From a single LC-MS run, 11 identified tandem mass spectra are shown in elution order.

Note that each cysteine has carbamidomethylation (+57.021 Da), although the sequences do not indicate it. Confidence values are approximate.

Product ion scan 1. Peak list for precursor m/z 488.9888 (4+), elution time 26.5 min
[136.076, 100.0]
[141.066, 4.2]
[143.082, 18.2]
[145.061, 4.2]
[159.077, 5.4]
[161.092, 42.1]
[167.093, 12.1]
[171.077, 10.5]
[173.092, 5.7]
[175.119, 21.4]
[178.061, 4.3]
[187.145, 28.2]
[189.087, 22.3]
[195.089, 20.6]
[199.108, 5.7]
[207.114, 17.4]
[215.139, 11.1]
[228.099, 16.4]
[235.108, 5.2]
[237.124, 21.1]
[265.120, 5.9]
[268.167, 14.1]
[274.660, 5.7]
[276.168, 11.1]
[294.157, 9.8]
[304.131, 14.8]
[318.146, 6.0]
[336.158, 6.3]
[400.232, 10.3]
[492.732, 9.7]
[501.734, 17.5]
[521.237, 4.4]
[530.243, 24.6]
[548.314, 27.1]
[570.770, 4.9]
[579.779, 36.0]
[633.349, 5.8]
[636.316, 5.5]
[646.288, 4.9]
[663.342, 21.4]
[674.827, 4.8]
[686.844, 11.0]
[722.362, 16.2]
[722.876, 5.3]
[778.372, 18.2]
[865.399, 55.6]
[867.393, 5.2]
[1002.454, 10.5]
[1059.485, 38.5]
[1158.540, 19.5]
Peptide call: TSGTYATIVGHSDDGSKTR
Conf.: near certain, 99%
Mods: none | Share of listed intensity explained: 88% | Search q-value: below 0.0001 | Protein match: 60S ribosomal protein L8, putative (BN1205_045200, B9PU56)
Interpreted peaks:
- imm(Y), 136.08
- int. GT-H2O, 141.07
- int. SG, 145.06
- int. GT, 159.08
- a2, 161.09
- int. GH-CO, 167.09
- b2-H2O, 171.08
- int. AT, 173.09
- y1, 175.12
- int. TI-CO, 187.15
- b2, 189.09
- int. GH, 195.09
- int. YA-CO, 207.11
- int. TI, 215.14
- b3-H2O, 228.10
- int. YA, 235.11
- int. TY-CO, 237.12
- int. TY, 265.12
- y5(2+), 274.66
- y2, 276.17
- int. VGH, 294.16
- int. TYA-H2O, 318.15
- int. TYA, 336.16
- y9-H2O(2+), 492.73
- y9(2+), 501.73
- y10-H2O(2+), 521.24
- y10(2+), 530.24
- y5, 548.31
- y11-H2O(2+), 570.77
- y11(2+), 579.78
- y12(2+), 636.32
- y6, 663.34
- y13(2+), 686.84
- y14(2+), 722.36
- y7, 778.37
- y8, 865.40
- y9, 1002.45
- y10, 1059.49
- y11, 1158.54

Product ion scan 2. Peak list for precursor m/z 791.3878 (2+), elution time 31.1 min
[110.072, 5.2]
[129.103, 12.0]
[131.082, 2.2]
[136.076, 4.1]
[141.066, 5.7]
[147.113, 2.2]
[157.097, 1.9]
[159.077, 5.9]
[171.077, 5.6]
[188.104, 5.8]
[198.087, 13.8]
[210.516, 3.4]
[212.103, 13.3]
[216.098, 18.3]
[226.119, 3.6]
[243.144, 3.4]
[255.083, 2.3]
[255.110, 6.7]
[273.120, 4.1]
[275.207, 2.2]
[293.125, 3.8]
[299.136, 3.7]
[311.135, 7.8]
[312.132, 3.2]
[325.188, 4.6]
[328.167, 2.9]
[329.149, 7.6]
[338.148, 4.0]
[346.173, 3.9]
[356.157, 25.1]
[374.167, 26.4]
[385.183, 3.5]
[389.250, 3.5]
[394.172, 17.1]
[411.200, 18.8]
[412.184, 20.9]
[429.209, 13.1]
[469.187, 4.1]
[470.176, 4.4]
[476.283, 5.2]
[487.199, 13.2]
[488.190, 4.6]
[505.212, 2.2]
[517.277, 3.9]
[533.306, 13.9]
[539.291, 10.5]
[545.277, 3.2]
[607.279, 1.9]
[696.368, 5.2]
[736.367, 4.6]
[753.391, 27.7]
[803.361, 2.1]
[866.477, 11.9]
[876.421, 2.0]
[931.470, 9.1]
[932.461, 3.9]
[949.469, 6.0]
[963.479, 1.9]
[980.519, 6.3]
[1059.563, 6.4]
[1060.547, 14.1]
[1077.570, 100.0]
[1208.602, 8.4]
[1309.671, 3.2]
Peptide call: GTNTMPNIGYGSNKK
Conf.: near certain, 99%
Mods: none | Share of listed intensity explained: 70% | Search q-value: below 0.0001 | Protein match: Ribosomal protein L32, putative (BN1205_108820, B6KLD4)
Interpreted peaks:
- y1-H2O, 129.10
- a2, 131.08
- imm(Y), 136.08
- b2-H2O, 141.07
- y1, 147.11
- b2, 159.08
- int. TN-CO, 188.10
- int. TN-H2O, 198.09
- int. PN, 212.10
- int. TN, 216.10
- int. NK, 243.14
- b3-H2O, 255.11
- b3, 273.12
- y2, 275.21
- int. PNI, 325.19
- a4, 346.17
- b4-H2O, 356.16
- b4, 374.17
- y3, 389.25
- y4, 476.28
- b5-H2O, 487.20
- b5, 505.21
- y5, 533.31
- y10(2+), 539.29
- int. PNIGY, 545.28
- y6, 696.37
- y7-NH3, 736.37
- y7, 753.39
- y8, 866.48
- y9, 980.52
- y10-H2O, 1059.56
- y10-NH3, 1060.55
- y10, 1077.57
- y11, 1208.60
- y12, 1309.67

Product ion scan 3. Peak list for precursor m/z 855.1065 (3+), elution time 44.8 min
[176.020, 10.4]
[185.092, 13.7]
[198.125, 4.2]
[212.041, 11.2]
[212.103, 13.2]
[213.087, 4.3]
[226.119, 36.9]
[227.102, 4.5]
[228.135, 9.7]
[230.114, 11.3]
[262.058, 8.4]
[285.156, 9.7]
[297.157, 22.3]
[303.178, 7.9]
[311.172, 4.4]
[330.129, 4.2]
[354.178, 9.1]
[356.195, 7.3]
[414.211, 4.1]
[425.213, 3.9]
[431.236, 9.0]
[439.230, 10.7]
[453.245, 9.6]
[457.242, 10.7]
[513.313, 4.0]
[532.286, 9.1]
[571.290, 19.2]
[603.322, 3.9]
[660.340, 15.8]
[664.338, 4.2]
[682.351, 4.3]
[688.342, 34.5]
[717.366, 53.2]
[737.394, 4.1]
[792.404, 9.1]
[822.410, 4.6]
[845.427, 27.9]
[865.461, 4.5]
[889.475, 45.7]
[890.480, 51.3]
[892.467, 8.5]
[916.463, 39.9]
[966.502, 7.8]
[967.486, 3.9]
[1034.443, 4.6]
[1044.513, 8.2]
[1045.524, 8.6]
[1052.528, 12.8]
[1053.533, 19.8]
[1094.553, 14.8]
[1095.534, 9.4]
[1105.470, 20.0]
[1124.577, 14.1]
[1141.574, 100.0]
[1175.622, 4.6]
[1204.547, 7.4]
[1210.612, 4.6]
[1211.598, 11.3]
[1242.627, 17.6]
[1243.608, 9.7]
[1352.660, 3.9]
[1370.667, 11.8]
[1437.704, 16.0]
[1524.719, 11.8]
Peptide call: AGVQTPQAGVGAGVQTPQAQGGATQQR
Conf.: near certain, 99%
Mods: none | Share of listed intensity explained: 61% | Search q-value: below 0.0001 | Protein match: Emp24/gp25L/p24 family protein (BN1205_094830, B6KAE3)
Interpreted peaks:
- int. PQ-CO, 198.13
- int. QT-H2O, 212.10
- int. PQ, 226.12
- b3, 228.14
- int. QT, 230.11
- int. GVQ, 285.16
- int. PQA, 297.16
- y2, 303.18
- int. PQAG, 354.18
- b4, 356.20
- y3-NH3, 414.21
- int. PQAQ, 425.21
- y3, 431.24
- b5-H2O, 439.23
- int. PQAGV, 453.25
- b5, 457.24
- y4, 532.29
- y11(2+), 571.29
- y5, 603.32
- y6, 660.34
- b7-H2O, 664.34
- b7, 682.35
- y7, 717.37
- b9-H2O, 792.40
- y8, 845.43
- b10-NH3, 892.47
- y9, 916.46
- b11, 966.50
- y10, 1044.51
- y22-NH3(2+), 1045.52
- b13, 1094.55
- y11, 1141.57
- b14-H2O, 1175.62
- y12, 1242.63
- y13-H2O, 1352.66
- y13, 1370.67

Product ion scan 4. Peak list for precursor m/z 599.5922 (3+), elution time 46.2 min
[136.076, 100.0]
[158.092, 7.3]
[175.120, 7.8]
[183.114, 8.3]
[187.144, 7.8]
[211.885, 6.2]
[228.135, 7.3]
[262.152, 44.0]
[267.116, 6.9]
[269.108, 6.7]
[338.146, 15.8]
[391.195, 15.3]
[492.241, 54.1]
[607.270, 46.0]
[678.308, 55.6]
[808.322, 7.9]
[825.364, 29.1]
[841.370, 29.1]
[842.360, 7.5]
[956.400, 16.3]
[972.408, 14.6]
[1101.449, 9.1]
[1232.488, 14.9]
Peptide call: LNAEHMEMYADTESR
Conf.: near certain, 99%
Mods: none | Share of listed intensity explained: 91% | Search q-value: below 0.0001 | Protein match: Acetyl-coA carboxylase (BN1205_071180, V4YZX5)
Interpreted peaks:
- imm(Y), 136.08
- y1-NH3, 158.09
- y1, 175.12
- b2, 228.14
- y2, 262.15
- int. HM, 269.11
- int. AEH, 338.15
- y3, 391.20
- y4, 492.24
- y5, 607.27
- y6, 678.31
- b7, 825.36
- y7, 841.37
- b8, 956.40
- y8, 972.41
- y9, 1101.45
- y10, 1232.49

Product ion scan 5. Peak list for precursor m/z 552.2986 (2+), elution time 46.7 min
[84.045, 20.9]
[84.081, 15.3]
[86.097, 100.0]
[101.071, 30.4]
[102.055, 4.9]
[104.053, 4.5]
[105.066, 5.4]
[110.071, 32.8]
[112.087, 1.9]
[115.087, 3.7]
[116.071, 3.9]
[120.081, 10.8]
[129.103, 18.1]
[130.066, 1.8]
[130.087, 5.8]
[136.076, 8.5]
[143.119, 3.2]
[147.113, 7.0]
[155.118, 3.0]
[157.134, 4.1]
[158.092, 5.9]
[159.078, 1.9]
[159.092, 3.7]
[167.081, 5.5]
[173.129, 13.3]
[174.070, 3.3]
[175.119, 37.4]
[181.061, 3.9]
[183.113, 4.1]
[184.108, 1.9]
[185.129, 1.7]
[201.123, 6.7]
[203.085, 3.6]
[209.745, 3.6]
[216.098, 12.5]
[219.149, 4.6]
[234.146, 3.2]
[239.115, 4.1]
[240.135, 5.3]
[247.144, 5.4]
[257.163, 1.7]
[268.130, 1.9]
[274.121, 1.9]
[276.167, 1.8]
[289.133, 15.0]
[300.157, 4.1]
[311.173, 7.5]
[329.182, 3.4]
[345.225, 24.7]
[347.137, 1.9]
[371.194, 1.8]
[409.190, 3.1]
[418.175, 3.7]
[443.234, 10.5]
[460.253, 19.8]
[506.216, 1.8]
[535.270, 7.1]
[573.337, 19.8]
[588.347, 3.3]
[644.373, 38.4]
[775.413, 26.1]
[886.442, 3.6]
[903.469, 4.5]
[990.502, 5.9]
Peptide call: ISQMAIDAVR
Conf.: near certain, 99%
Mods: none | Share of listed intensity explained: 66% | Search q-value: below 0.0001 | Protein match: T-complex protein 1 subunit gamma (BN1205_043850, B9Q045)
Interpreted peaks:
- imm(Q-NH3), 84.05
- imm(L/I), 86.10
- imm(Q), 101.07
- imm(M), 104.05
- imm(R-NH3), 112.09
- int. AI-CO, 157.13
- y1-NH3, 158.09
- a2, 173.13
- y1, 175.12
- b2-H2O, 183.11
- int. AI, 185.13
- b2, 201.12
- int. MA, 203.09
- int. SQ, 216.10
- y2-NH3, 257.16
- int. AID, 300.16
- b3-H2O, 311.17
- b3, 329.18
- y3, 345.23
- int. SQM, 347.14
- int. AIDA, 371.19
- int. SQMA, 418.18
- y4, 460.25
- y5, 573.34
- y6, 644.37
- y7, 775.41
- y8-NH3, 886.44
- y8, 903.47
- y9, 990.50

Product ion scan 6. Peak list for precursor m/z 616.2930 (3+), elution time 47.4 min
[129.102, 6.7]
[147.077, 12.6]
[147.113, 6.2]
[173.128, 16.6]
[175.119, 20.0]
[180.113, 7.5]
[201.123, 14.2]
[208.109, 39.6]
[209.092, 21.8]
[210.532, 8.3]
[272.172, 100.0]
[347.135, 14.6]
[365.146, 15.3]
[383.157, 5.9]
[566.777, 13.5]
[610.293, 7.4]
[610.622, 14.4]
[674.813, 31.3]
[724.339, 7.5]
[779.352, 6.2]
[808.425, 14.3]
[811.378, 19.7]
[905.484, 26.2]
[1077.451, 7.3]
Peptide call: QPSSVSEVEEMSREPR
Conf.: very likely, 90%
Mods: none | Share of listed intensity explained: 66% | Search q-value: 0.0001 | Protein match: Acetyl-coA carboxylase (BN1205_071180, V4YZX5)
Interpreted peaks:
- y1, 175.12
- b2-H2O, 208.11
- b2-NH3, 209.09
- y2, 272.17
- b4-NH3, 383.16
- y9(2+), 566.78
- prec-H2O(3+), 610.29
- prec-NH3(3+), 610.62
- y11(2+), 674.81
- y12(2+), 724.34
- b14-H2O(2+), 779.35
- y14(2+), 811.38

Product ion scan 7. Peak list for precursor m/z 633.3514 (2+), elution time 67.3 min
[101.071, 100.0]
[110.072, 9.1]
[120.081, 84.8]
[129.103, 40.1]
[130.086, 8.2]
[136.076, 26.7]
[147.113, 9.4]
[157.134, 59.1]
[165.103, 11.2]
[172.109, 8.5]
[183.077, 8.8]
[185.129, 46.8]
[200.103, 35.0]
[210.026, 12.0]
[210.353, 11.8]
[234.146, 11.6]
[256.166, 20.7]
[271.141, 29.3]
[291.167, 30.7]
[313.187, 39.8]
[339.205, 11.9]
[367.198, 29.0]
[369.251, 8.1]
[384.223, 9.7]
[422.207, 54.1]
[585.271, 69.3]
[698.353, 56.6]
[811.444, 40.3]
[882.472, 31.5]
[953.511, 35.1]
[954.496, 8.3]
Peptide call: LAQAALLYMGSK
Conf.: near certain, 99%
Mods: none | Share of listed intensity explained: 84% | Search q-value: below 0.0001
Interpreted peaks:
- imm(Q), 101.07
- y1-H2O, 129.10
- y1-NH3, 130.09
- imm(Y), 136.08
- y1, 147.11
- a2, 157.13
- int. AQ-CO, 172.11
- b2, 185.13
- int. AQ, 200.10
- y2, 234.15
- int. AAL, 256.17
- int. AQA, 271.14
- y3, 291.17
- b3, 313.19
- b4-NH3, 367.20
- int. AALL, 369.25
- b4, 384.22
- y4, 422.21
- y5, 585.27
- y6, 698.35
- y7, 811.44
- y8, 882.47
- y9, 953.51

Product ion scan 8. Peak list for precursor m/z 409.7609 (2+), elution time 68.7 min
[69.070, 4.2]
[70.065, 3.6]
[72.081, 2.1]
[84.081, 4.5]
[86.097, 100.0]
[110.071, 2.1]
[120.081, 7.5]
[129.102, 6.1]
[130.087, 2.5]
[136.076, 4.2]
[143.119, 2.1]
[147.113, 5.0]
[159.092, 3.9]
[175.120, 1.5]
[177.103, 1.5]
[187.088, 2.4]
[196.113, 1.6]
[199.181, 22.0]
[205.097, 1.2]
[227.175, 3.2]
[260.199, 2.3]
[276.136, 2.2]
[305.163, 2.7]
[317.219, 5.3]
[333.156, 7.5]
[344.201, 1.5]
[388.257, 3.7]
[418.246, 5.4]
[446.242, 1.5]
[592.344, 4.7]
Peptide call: ILGFAGIK
Conf.: near certain, 99%
Mods: none | Share of listed intensity explained: 82% | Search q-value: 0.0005 | Protein match: Small ribosomal subunit protein uS5 (BN1205_106930, B9PZF2)
Interpreted peaks:
- imm(K-NH3), 84.08
- imm(L/I), 86.10
- imm(F), 120.08
- y1-H2O, 129.10
- y1-NH3, 130.09
- y1, 147.11
- int. GF-CO, 177.10
- a2, 199.18
- int. GF, 205.10
- b2, 227.18
- y2, 260.20
- int. GFA, 276.14
- y3, 317.22
- int. GFAG, 333.16
- y4, 388.26
- y6, 592.34

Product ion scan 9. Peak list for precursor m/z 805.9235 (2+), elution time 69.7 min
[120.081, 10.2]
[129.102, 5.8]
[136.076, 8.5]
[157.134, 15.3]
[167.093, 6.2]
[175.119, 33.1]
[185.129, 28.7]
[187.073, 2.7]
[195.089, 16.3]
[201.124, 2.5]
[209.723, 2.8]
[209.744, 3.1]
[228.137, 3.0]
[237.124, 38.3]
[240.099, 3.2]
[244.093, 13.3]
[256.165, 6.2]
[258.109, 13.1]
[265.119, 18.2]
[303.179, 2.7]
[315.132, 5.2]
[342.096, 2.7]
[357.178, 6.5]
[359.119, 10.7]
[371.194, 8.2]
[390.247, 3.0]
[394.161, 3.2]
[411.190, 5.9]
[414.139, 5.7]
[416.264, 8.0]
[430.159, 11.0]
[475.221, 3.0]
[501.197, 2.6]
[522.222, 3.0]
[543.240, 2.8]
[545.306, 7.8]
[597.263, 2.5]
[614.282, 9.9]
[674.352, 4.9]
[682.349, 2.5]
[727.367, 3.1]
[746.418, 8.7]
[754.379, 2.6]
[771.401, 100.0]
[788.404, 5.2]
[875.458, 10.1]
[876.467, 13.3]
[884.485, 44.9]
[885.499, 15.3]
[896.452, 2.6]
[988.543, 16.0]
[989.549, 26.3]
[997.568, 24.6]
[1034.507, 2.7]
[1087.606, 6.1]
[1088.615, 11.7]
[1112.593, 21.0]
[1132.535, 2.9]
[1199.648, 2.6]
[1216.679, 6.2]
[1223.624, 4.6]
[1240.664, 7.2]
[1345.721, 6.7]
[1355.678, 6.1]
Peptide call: LAADQDILPEEIQR
Conf.: near certain, 99%
Mods: none | Share of listed intensity explained: 58% | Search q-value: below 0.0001 | Protein match: ABC transporter, putative (BN1205_037500, B9Q0D3)
Interpreted peaks:
- a2, 157.13
- y1, 175.12
- b2, 185.13
- int. AD, 187.07
- int. DQ, 244.09
- b3, 256.17
- int. AAD, 258.11
- y2, 303.18
- int. ADQ, 315.13
- int. QDI, 357.18
- int. DQD, 359.12
- b4, 371.19
- y3, 416.26
- int. ADQD, 430.16
- y4, 545.31
- b6-NH3, 597.26
- b6, 614.28
- y5, 674.35
- b7, 727.37
- y6-NH3, 754.38
- y6, 771.40
- y7, 884.49
- y8, 997.57
- y9, 1112.59
- y10-NH3, 1223.62
- y10, 1240.66
- y11, 1355.68

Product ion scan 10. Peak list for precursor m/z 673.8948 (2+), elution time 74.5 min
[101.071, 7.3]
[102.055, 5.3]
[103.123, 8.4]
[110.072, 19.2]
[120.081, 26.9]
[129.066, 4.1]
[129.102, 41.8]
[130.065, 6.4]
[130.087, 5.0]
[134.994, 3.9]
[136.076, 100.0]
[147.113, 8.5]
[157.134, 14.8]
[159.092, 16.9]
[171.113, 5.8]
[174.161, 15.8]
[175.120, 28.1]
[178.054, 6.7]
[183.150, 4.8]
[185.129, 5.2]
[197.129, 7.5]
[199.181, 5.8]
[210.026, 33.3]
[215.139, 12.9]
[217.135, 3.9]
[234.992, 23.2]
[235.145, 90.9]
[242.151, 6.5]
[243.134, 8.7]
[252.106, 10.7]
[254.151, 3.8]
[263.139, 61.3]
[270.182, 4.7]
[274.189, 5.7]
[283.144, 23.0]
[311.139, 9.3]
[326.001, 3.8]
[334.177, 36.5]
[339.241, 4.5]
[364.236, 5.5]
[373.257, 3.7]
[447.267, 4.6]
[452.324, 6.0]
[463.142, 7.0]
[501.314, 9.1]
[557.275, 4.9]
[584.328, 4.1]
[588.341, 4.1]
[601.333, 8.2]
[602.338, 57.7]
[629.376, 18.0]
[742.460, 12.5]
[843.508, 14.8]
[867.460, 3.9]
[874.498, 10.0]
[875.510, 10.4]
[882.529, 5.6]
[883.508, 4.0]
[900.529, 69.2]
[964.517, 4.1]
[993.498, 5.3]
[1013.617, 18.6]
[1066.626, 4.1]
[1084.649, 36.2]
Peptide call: YVALGTLQQVVR
Conf.: near certain, 99%
Mods: none | Share of listed intensity explained: 56% | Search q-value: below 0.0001 | Protein match: AP-1 complex subunit gamma (BN1205_098730, B6K954)
Interpreted peaks:
- imm(Q), 101.07
- imm(Y), 136.08
- int. AL-CO, 157.13
- int. VA, 171.11
- y1, 175.12
- int. AL, 185.13
- int. TL-H2O, 197.13
- int. TL, 215.14
- a2, 235.15
- int. LQ, 242.15
- b2, 263.14
- y2, 274.19
- b3, 334.18
- y3, 373.26
- b4, 447.27
- y4, 501.31
- y5, 629.38
- y6, 742.46
- y7, 843.51
- y8-NH3, 883.51
- y8, 900.53
- y9, 1013.62
- y10, 1084.65

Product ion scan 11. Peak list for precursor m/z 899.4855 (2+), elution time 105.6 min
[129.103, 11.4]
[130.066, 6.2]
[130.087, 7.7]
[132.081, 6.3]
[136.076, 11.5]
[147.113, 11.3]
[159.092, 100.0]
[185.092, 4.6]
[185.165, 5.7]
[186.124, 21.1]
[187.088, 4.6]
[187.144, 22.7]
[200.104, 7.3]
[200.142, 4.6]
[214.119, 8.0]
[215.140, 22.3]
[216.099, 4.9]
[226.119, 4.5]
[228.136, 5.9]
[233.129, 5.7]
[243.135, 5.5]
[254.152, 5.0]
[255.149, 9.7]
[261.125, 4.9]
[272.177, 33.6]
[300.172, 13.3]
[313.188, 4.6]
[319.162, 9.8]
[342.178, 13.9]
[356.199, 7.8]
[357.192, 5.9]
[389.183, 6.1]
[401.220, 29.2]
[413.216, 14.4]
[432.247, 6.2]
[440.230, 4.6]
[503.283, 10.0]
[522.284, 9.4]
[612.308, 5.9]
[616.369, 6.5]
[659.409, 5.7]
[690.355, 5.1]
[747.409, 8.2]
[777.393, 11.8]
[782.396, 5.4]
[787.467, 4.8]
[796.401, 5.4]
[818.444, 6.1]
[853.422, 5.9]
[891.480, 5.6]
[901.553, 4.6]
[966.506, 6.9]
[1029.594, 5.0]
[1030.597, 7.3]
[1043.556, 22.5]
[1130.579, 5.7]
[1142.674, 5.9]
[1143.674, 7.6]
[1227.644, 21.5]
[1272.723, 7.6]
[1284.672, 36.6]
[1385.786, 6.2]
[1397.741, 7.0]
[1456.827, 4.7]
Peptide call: TIWIGPSPQAMLALGDK
Conf.: near certain, 99%
Mods: none | Share of listed intensity explained: 61% | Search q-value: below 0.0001 | Protein match: Acetyl-coA carboxylase (BN1205_071180, V4YZX5)
Interpreted peaks:
- y1-H2O, 129.10
- y1-NH3, 130.09
- y1, 147.11
- imm(W), 159.09
- int. PS, 185.09
- a2, 187.14
- int. QA, 200.10
- b2, 215.14
- int. PQ, 226.12
- int. IW-CO, 272.18
- int. IW, 300.17
- y3, 319.16
- int. WIG, 357.19
- b3, 401.22
- y4, 432.25
- y5, 503.28
- y10(2+), 522.28
- y6, 616.37
- y7, 747.41
- y8, 818.44
- y10, 1043.56
- y11, 1130.58
- y12, 1227.64
- y13, 1284.67
- y14, 1397.74
Probable second peptide in the scan: NVQALEIELQSQLALK, 2+, precursor 899.01. Ions: b2 214.12, b3 342.18, b4 413.22, y6 659.41, y7 787.47, y9 1029.59, y10 1142.67

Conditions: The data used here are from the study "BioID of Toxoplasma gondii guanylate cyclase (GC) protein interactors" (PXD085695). Taxonomy: Toxoplasma gondii RH. Sample details: strain: RH; material: tachyzoites (purified from human foreskin fibroblasts); treatment: biotin 160 µM; time: 18 h; medium: D10 medium on human foreskin fibroblasts; extract: streptavidin pull-down of biotinylated proteins, on-bead trypsin digest. Cleaved with trypsin. Acquisition instrument: Q Exactive.